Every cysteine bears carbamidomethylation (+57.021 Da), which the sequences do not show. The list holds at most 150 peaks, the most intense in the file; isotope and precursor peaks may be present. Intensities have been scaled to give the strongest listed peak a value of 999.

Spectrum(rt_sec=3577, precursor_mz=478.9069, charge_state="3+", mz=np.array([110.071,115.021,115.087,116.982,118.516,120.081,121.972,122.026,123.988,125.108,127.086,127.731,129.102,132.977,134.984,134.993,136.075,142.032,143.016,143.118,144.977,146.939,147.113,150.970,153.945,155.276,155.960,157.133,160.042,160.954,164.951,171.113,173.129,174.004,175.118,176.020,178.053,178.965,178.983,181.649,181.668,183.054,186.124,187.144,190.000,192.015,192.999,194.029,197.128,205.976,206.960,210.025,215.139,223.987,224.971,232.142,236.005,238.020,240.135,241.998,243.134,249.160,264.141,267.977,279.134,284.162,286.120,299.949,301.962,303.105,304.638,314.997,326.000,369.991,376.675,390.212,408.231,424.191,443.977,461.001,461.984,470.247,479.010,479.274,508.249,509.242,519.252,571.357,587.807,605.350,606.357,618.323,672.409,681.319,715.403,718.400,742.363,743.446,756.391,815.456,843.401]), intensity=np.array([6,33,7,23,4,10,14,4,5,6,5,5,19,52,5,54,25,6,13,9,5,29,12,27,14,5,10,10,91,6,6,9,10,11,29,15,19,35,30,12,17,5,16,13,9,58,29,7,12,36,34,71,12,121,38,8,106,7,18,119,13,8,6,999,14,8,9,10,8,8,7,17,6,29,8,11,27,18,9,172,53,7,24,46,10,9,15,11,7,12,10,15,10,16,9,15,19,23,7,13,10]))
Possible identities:
1. IEKEWMVEASGR (prob. 0.90)
Modifications: none
Calculated mass: 1433.6973 Da
Error: +1.1 ppm
Explained intensity: 3%
Bond coverage: 6 of 11
Protein's organism: Mycobacterium tuberculosis
Stretches of unproven order: I1-E2, K3-M6, A9-S10
Annotated peaks: 175.12: y1, 215.14: a2, 232.14: y2, 243.13: b2, 390.21: y4, 519.25: y5, 618.32: y6

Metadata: The sample is from Mycobacterium tuberculosis H37Rv. The digest was prepared with trypsin. Instrument used: Orbitrap Eclipse.